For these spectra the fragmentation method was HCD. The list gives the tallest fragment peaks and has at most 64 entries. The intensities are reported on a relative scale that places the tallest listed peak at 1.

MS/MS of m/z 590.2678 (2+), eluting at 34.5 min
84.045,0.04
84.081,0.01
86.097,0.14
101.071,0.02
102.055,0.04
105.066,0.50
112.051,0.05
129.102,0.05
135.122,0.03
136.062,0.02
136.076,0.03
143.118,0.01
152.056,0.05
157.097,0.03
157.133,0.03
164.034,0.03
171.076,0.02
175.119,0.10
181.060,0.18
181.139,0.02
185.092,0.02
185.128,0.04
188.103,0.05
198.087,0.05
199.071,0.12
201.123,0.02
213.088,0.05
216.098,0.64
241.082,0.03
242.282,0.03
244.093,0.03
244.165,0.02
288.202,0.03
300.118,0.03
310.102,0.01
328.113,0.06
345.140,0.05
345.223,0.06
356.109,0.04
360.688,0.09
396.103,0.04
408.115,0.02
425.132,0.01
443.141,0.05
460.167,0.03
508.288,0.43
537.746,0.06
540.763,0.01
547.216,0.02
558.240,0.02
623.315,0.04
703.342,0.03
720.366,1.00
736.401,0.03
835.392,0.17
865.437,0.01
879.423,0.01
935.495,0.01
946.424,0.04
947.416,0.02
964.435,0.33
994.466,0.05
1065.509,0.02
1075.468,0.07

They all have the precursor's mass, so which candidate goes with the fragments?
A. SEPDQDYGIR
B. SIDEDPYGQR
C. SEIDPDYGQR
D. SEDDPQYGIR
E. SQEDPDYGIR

E. How many b and y ions match? 5 for A, 2 for B, 1 for C, 4 for D and 12 for E.

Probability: 99%
Fragment matches: y6 (720.366), b2 (216.098), y4 (508.288), y8 (964.435), y7 (835.392), L/I immonium (86.097), b2-NH3 (199.071), y1 (175.119), y6 2+ (360.688), y9-NH3 (1075.468), b3-NH3 (328.113), y3 (345.223), y9-H2O 2+ (537.746), b3 (345.140), b2-H2O (198.087), a2 (188.103), b4-NH3 (443.141), internal DP (213.088), y8-H2O (946.424), E immonium (102.055), E-H2O immonium (84.045), y5 (623.315), b4 (460.167), Y immonium (136.076), y6-NH3 (703.342), y2 (288.202), internal DP-CO (185.092), y8-NH3 (947.416), Q immonium (101.071)